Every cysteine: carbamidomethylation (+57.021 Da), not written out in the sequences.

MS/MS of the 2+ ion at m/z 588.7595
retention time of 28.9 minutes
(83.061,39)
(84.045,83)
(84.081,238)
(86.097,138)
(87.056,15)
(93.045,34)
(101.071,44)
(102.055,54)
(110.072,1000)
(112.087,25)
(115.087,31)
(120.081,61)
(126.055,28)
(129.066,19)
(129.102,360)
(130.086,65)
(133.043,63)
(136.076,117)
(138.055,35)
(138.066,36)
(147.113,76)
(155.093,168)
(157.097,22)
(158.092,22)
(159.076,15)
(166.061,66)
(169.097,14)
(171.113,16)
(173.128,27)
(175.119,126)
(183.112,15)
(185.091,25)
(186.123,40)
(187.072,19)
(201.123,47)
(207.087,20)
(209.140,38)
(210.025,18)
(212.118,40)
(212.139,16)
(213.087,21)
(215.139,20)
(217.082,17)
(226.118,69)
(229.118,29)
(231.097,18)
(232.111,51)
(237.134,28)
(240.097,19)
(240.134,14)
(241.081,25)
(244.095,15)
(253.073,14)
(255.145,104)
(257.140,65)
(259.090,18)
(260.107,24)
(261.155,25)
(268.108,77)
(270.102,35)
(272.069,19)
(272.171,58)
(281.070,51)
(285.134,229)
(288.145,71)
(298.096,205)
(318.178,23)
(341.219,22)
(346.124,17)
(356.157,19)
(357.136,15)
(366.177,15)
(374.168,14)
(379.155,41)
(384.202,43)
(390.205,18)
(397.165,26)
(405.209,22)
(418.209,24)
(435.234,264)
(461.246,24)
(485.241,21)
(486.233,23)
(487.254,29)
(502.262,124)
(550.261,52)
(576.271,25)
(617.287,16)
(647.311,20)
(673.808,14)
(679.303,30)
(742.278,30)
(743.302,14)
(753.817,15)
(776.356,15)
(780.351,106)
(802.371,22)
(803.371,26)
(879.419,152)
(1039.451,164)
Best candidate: HCVTEDYPR, probability 0.99
Modifications: only the fixed ones
Elemental formula: C49H73N15O17S
Theoretical neutral mass: 1175.5030 Da
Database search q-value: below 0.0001
Measured neutral mass: 1175.504 Da
Order not fixed by the main ion series: none
Fragment matches: 84.045 imm E-18; 102.055 imm E; 110.072 imm H; 112.087 imm R-17; 133.043 imm C(cam); 136.076 imm Y; 158.092 y1-17; 173.128 int VT-28; 175.119 y1; 183.112 int VT-18; 201.123 int VT; 213.087 int TE-18; 231.097 int TE; 232.111 int CV-28; 255.145 y2-17; 260.107 int CV; 270.102 a2; 272.171 y2; 298.096 b2; 346.124 int TED; 379.155 b3-18; 397.165 b3; 418.209 y3-17; 435.234 y3; 550.261 y4; 679.303 y5; 742.278 b6; 780.351 y6; 879.419 y7; 1039.451 y8

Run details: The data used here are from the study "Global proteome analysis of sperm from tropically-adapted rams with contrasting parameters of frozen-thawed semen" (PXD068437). The sample under study is from Ovis aries. Sample conditions: strain: hair sheep. Digestion: trypsin. Measurements were performed with Q Exactive Plus as the instrument.